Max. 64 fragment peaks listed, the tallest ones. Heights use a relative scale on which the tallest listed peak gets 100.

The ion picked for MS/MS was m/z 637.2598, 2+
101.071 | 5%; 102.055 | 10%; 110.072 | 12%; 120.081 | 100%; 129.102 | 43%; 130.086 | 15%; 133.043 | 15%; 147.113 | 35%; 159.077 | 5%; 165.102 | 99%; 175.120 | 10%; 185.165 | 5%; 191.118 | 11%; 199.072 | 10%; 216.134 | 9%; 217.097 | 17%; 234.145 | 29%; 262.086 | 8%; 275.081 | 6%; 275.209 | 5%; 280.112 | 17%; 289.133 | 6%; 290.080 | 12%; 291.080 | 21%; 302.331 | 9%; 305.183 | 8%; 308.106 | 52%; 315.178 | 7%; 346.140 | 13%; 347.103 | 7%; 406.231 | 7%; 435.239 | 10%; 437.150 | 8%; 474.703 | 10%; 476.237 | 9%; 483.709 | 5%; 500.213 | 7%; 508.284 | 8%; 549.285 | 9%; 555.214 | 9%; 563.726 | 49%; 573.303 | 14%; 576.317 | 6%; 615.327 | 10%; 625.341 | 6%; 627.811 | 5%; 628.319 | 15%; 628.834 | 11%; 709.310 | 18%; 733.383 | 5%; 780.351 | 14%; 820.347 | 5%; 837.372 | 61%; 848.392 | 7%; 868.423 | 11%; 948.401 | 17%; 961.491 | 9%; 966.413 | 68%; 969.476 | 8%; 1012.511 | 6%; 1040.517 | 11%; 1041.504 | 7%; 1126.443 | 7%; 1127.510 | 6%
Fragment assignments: imm E 102.055; imm F 120.081; y1-H2O 129.102; y1-NH3 130.086; imm C(cam) 133.043; y1 147.113; internal C[Carbamidomethyl]E-CO 262.086; internal C[Carbamidomethyl]N 275.081; y2 275.209; a2 280.112; internal C[Carbamidomethyl]K 289.133; internal C[Carbamidomethyl]E 290.080; b2 308.106; internal C[Carbamidomethyl]EG 347.103; y3 435.239; b3 437.150; y8-H2O^2 474.703; y8^2 483.709; y4 549.285; y9-NH3^2 555.214; y9^2 563.726; y5 709.310; y6 780.351; y7-NH3 820.347; y7 837.372; y8-H2O 948.401; y8 966.413; y9 1126.443
Rank 1: FC[Carbamidomethyl]EGAC[Carbamidomethyl]NC[Carbamidomethyl]KK (confident, 99%)
Molecular formula: C50H80N16O17S3 | Calculated mass: 1272.5049 Da | Precursor error: +0.1 ppm | Explained intensity: 59% | Cleavages seen: 9 of 9 | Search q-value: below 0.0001 | Residues the ladder does not order: none

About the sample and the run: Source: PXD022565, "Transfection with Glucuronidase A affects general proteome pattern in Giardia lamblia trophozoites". Sample species: Giardia duodenalis assemblage B. Sample conditions: strain: WBC6; material: trophozoites; genotype: wild type (untransfected); medium: modified TYI-S-33. Peptides were generated by digestion with trypsin. MS2 spectra: HCD, acquired on Q Exactive HF.